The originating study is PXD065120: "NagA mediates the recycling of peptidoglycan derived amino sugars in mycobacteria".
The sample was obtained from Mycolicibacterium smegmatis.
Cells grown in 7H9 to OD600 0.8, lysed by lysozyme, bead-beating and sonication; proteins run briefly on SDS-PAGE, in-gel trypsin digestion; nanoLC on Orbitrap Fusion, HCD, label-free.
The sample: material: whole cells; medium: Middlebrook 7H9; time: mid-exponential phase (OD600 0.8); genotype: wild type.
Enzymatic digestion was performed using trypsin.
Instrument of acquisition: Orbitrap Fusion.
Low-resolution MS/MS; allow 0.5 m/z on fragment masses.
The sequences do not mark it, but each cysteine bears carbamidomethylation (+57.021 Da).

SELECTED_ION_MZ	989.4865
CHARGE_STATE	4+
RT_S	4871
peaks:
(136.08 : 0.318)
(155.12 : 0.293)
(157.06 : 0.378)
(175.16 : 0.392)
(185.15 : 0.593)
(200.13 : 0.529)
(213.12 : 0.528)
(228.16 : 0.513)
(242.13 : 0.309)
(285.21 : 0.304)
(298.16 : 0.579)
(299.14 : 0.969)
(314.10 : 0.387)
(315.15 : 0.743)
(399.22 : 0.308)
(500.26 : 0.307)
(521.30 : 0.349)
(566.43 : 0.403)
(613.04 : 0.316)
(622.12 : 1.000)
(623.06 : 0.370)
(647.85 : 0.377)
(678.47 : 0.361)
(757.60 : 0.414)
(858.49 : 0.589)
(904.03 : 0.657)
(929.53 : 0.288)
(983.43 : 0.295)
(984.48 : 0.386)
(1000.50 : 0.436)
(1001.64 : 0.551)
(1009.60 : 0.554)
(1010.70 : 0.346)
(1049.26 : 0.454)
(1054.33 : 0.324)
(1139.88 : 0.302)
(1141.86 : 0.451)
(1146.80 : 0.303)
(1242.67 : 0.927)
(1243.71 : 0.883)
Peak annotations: 315.15 y3+ +PAK | 500.26 y5+ +GK | 757.60 y8+ +GTV | 858.49 y9+ +T | 929.53 y10+ +A | 1242.67 y13+ +PTD | 678.47 y14++ +I | 1054.33 y30+++ | 185.15 b2+ +AL | 299.14 b3+ +N | 983.43 b19++ | 200.13 y2-H2O+ | 157.06 a2+ | 136.08 Imm-Y | 1243.71 y13+ isotope
Shortlist:
1. ALNLGNPDPAETYSSSPHLYEDLDIPTDATGTVGKPAK	probable, 90%
Modifications: none
Molecular formula: C173H268N44O62
Calculated mass: 3953.9171 Da
Matched intensity: 42%
Backbone bonds with an ion: 11 of 37
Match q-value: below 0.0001
Measured neutral mass: 3953.917 Da